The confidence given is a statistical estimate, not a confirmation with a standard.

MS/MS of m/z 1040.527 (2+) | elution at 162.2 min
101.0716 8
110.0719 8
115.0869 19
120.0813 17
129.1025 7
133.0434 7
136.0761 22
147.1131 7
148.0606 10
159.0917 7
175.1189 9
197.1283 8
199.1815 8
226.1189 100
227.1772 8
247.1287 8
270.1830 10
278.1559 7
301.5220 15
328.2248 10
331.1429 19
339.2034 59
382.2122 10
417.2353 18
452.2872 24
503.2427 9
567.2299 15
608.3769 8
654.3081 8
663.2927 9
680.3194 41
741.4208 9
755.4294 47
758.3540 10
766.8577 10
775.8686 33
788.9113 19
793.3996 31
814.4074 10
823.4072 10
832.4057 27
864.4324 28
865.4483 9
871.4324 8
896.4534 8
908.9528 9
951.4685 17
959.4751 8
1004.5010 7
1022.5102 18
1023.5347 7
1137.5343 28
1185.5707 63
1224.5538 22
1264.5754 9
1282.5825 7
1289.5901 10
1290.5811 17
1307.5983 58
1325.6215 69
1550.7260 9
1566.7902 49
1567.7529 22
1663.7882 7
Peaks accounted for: 148.06 = y1 +E, 247.13 = y2 +V, 417.24 = y4 +LG, 755.43 = y7 +PQL, 567.23 = b5, 680.32 = b6 +I, 793.40 = b7 +L, 864.43 = b8 +A, 951.47 = b9 +S, 1022.51 = b10 +A, 1137.53 = b11 +D, 1224.55 = b12 +S, 1325.62 = b13 +T, 1550.73 = b15 +PQ, 775.87 = b15 2+, 1663.79 = b16 +L, 832.41 = b16 2+, 663.29 = b6-NH3, 1004.50 = b10-H2O, 503.24 = b10-NH3 2+, 1307.60 = b13-H2O, 654.31 = b13-H2O 2+, 766.86 = b15-H2O 2+, 823.41 = b16-H2O 2+, 908.95 = b18-NH3 2+, 199.18 = internal IL-CO, 226.12 = internal PQ, 227.18 = internal IL, 270.18 = internal LGV, 339.20 = internal PQL, 452.29 = internal PQLL, 608.38 = internal PQLLGV, 101.07 = immonium Q, 110.07 = immonium H
Best hit: SPMNHILASADSTPQLLGVE
Certainty: 99%
Alternatives: nothing close
Modifications: none
Formula: C89H146N24O31S
Backbone bonds with an ion: 13 of 19
Protein match: Ras-responsive element-binding protein 1 (RREB1, O57415)
Residues: 1596-1615
Organism: Gallus gallus
Neutral mass: 2079.039 Da
Residues the ladder does not order: S1-H5, P14-Q15, L17-G18

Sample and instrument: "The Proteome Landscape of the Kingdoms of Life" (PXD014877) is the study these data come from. The sample: organism: Gallus gallus; fraction: high-pH fraction 7. Digestion enzyme: trypsin. Instrument = Q Exactive; fragmentation = HCD.